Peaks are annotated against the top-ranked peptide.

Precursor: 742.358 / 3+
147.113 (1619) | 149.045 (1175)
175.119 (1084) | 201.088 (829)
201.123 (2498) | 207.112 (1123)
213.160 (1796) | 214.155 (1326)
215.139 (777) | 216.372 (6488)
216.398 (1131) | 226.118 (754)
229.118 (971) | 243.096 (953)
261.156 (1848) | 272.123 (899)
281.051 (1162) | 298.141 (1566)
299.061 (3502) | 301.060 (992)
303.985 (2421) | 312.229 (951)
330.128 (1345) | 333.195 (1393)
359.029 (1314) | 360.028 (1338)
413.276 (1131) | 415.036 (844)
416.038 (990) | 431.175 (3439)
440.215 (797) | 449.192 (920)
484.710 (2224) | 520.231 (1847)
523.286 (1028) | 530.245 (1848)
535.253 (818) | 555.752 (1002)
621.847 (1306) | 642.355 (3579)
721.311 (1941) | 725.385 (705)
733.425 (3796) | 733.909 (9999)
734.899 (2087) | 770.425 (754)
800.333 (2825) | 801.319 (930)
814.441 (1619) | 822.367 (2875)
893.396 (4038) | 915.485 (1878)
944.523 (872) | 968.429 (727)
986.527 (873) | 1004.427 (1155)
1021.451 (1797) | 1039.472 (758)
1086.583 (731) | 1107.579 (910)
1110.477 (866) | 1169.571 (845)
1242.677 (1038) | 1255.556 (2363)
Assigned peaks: y1 (175.119), y6 (642.355), y7-H2O (725.385), b7 (800.333), y8 (814.441), y9 (915.485), b9 (968.429), y10 (986.527), b10-H2O (1021.451), b10 (1039.472), b11 (1110.477), y12-NH3 (1169.571)
Best hit: C(+57.02)PLEDGQPAAAEATATPALEGR
Certainty: very likely
Runners-up: none
Modified residues: carbamidomethylation on C1; Formula: C92H149N27O35S; Calculated mass: 2224.0430 Da; Share of listed intensity explained: 16%; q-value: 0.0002; From protein: G-protein-signaling modulator 1 (GPSM1, A0A3Q1MKT3)
Probable second peptide in the scan: EVSFQATGESDWK/2 at m/z 742.34, with y1 (147.113), b2 (229.118), y2 (333.195), y4 (535.253), y6 (721.311), y7 (822.367), y8 (893.396), y11 (1255.556)

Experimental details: The sample was sourced from Bos taurus. Sample details: material: hypothalamic arcuate nucleus. Digestion: trypsin. Peptides were fragmented with HCD and the spectra were recorded on Q Exactive HF.